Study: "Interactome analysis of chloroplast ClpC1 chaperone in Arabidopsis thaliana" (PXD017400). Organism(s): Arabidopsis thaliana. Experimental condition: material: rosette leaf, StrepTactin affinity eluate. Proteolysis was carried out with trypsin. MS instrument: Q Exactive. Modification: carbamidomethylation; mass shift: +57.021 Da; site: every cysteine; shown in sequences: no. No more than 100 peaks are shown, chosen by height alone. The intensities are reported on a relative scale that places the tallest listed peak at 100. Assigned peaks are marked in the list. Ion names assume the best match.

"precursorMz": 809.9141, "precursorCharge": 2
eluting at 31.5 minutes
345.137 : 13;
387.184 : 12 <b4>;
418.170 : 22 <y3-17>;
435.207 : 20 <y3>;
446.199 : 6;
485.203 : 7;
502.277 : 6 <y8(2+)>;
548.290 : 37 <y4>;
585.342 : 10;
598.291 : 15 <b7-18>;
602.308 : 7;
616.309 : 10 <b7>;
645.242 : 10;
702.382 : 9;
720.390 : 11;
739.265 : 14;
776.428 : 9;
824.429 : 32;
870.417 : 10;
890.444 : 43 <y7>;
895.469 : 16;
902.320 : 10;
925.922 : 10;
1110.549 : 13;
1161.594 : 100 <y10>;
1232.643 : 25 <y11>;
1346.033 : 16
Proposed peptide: IGDTAGTIDNIIQCK (confidence 90%)
Modified residues: only the fixed ones
Monoisotopic mass: 1617.8032 Da
Mass error: +6.4 ppm
Explained intensity: 59%
Cleavages seen: 6 of 14
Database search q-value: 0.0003